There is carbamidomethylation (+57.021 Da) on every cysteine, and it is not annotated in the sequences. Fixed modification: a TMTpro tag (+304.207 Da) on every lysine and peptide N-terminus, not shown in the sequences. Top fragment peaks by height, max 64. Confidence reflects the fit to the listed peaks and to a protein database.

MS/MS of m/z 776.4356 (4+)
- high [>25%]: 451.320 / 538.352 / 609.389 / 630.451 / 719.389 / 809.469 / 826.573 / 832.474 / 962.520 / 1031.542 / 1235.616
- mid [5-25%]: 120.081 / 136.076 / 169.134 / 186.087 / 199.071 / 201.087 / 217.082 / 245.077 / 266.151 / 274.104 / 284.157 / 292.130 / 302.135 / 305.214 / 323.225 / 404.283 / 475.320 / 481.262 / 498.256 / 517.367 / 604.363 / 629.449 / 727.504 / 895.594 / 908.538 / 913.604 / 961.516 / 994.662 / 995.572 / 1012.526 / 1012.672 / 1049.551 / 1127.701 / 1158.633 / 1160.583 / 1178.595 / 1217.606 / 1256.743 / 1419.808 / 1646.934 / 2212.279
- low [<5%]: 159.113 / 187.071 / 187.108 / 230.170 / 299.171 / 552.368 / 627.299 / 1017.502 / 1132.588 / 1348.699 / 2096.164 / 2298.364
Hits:
- VILPVSVDEYQVGQLYSVAEASK: 0.99
Elemental formula: C129[13C]14H230N28[15N]4O43 | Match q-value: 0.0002 | Protein: Phosphatidylinositol transfer protein alpha isoform (Pitpna, P16446) | Protein's organism: Rattus norvegicus | Neutral mass: 3101.713 Da | Order not shown by the fragments: Q11-V12, G13-L15, A19-E20
Marked peaks: 136.076 -> immonium Y, 159.113 -> VS-CO internal, 186.087 -> GQ internal, 187.108 -> VS internal, 201.087 -> AE internal, 217.082 -> DE-CO internal, 245.077 -> DE internal, 292.130 -> YQ internal, 299.171 -> GQL internal, 302.135 -> SVD internal, 305.214 -> whole tag, 404.283 -> b1, 451.320 -> y1, 498.256 -> PVSVD internal, 517.367 -> b2, 538.352 -> y2, 609.389 -> y3, 627.299 -> PVSVDE internal, 630.451 -> b3, 727.504 -> b4, 809.469 -> y5, 826.573 -> b5, 895.594 -> b6-H2O, 908.538 -> y6, 913.604 -> b6, 994.662 -> b7-H2O, 995.572 -> y7, 1012.672 -> b7, 1127.701 -> b8, 1158.633 -> y8, 1256.743 -> b9, 1419.808 -> b10, 1646.934 -> b12

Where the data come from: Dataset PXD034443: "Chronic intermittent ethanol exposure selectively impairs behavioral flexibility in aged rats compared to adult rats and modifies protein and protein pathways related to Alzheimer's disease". The sample is from Rattus norvegicus. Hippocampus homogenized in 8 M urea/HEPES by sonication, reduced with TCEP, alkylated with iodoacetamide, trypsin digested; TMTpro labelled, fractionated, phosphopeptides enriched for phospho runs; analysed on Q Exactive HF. Experimental condition: material: hippocampus; time: young adult (8 weeks old at start); tmt mix: ethanol gavage and water gavage rats; fraction: 10. enzyme=trypsin. The instrument was Q Exactive HF.